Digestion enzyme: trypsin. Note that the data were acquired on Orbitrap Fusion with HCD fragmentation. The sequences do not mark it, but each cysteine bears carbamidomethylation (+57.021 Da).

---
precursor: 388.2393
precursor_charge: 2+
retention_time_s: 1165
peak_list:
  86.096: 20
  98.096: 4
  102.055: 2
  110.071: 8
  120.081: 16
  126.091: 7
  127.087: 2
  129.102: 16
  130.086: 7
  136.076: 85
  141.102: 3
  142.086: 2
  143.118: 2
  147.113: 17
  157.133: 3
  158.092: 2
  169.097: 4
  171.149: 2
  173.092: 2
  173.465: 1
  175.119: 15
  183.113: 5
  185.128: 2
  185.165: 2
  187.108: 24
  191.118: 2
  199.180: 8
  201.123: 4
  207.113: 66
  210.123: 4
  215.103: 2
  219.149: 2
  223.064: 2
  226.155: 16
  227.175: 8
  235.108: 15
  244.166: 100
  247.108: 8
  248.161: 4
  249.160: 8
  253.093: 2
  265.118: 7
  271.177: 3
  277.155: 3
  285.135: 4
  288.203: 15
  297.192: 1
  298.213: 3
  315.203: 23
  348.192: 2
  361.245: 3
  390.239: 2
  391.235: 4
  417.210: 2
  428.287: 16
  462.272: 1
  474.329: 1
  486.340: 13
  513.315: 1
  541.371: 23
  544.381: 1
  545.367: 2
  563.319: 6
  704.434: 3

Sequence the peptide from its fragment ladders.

The precursor m/z of 388.2393 at charge 2+ translates to a neutral mass of 774.464 Da.

In the y series, reading runs from the C-terminus and begins at water plus a proton (19.018):
y1 147.113: +128.095 = K
y2 244.166: +97.053 = P
y3 315.203: +71.037 = A
y4 428.287: +113.084 = L/I
y5 541.371: +113.084 = L/I
y6 704.434: +163.063 = Y
Subtract the last y ion from the whole peptide (MH+): 71.04 = A

b-ion ladder, read starting at the N-terminus, from a single proton (1.007):
b2 235.108: +234.101 = a gap that fits A + Y, or F + S, or H + P (order open)
b3 348.192: +113.084 = L/I

We match the spectrum to AYILAPK, calculated mass 774.464 Da. Telling L from I takes more than these masses.

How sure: 99%
Fragment assignments: 86.096 L/I immonium, 129.102 y1-H2O, 130.086 y1-NH3, 136.076 Y immonium, 141.102 internal AP-CO, 147.113 y1, 157.133 internal LA-CO, 169.097 internal AP, 185.128 internal LA, 199.180 internal IL-CO, 207.113 a2, 226.155 y2-H2O, 227.175 internal IL, 235.108 b2, 244.166 y2, 249.160 internal YI-CO, 277.155 internal YI, 297.192 y3-H2O, 298.213 internal ILA, 315.203 y3, 348.192 b3, 390.239 internal YIL, 428.287 y4, 541.371 y5, 704.434 y6